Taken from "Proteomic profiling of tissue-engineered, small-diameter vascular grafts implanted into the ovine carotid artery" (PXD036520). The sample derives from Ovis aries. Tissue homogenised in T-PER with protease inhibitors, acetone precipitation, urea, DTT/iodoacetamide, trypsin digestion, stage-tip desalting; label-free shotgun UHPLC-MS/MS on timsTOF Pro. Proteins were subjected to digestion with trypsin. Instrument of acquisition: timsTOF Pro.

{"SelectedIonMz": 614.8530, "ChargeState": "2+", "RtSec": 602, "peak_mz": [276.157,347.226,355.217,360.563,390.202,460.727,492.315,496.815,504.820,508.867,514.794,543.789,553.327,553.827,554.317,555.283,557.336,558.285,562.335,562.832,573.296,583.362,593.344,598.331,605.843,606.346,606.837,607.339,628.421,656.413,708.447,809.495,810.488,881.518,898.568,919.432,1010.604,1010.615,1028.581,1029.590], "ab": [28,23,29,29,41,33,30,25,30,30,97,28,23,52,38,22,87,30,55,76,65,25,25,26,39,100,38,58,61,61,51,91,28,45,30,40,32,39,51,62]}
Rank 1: TVTVRVPQKNS (99%)
Modified residues: none
Theoretical neutral mass: 1227.6935 Da
Error: -1.7 ppm
Explained intensity: 39%
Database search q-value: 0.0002
Order not fixed by the main ion series: T1-V2, T3-R5, P7-Q8, K9-N10
Annotated peaks: y9²⁺ (514.794), b10-H2O²⁺ (553.327), y5-H2O (555.283), b5 (557.336), b10²⁺ (562.335), b10²⁺+i (562.832), y5 (573.296), parent-H2O²⁺ (605.843), b6 (656.413), b8 (881.518), y9 (1028.581), y9+i (1029.590)